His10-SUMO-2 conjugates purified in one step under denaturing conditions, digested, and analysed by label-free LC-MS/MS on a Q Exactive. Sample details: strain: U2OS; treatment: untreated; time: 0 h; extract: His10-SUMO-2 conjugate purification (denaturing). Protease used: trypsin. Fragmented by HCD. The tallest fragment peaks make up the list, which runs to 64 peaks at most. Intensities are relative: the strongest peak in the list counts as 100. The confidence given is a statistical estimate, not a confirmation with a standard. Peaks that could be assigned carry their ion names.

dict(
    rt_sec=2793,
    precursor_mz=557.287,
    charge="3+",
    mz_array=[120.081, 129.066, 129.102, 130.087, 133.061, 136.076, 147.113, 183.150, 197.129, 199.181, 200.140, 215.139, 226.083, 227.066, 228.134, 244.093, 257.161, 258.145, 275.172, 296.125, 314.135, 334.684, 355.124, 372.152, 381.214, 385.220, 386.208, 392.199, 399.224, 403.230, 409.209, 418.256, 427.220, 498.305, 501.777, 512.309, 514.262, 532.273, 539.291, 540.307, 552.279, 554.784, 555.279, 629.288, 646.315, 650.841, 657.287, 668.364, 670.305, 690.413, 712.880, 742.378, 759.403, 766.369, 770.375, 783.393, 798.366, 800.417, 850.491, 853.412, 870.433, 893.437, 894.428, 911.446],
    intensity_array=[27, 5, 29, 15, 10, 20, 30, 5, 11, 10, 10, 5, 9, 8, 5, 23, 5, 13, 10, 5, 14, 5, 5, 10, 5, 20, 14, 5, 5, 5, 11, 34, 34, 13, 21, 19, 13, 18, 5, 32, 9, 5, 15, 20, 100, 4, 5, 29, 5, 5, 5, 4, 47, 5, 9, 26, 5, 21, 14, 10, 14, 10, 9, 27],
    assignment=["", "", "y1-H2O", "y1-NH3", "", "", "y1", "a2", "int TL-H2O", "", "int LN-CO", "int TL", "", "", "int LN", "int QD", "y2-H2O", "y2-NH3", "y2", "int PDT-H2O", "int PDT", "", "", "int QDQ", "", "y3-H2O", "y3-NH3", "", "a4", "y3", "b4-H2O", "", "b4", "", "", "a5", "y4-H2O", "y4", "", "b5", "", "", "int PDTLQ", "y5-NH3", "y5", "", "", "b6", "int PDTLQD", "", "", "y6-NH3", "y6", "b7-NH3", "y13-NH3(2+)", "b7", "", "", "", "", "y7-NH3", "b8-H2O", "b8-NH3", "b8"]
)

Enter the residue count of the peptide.
Residue count: 14.

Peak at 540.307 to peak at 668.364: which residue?
The gap amounts to 128.057; the matching residue is glutamine (Q) at residue mass 128.059.

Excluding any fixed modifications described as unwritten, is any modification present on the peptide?
None to report.

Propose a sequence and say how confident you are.
IPDTLQDQLNEQQK, probability 95%